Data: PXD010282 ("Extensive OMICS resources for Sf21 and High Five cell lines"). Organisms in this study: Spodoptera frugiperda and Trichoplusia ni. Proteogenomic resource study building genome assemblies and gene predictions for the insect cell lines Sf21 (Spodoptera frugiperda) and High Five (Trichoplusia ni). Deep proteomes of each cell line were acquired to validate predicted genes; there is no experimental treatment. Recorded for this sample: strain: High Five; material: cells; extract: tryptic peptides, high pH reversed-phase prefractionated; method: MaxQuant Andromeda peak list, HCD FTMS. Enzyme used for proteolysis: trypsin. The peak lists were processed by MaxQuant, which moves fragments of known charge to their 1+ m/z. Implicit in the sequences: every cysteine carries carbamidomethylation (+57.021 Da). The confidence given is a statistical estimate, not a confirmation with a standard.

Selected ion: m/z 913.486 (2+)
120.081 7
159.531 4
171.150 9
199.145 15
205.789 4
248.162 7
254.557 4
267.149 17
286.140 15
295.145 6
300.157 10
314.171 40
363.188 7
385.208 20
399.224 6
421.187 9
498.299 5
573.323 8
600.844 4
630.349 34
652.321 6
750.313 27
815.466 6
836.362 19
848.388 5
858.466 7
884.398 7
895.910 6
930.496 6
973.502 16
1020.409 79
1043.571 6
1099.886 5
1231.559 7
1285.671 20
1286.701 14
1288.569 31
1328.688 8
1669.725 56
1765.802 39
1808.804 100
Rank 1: VVDALGNAIDGK(+43.01)GPIDTK, more likely than not
Measured neutral mass: 1824.957 Da
Labelled peaks: 171.150 = a2 | 199.145 = b2 | 248.162 = y2 | 286.140 = internal VDA | 300.157 = internal DAL | 314.171 = b3 | 363.188 = y3 | 385.208 = b4 | 399.224 = internal VDAL | 498.299 = b5 | 573.323 = y5 | 630.349 = y6 | 652.321 = b7-NH3 | 858.466 = y8 | 973.502 = y9 | 1328.688 = y13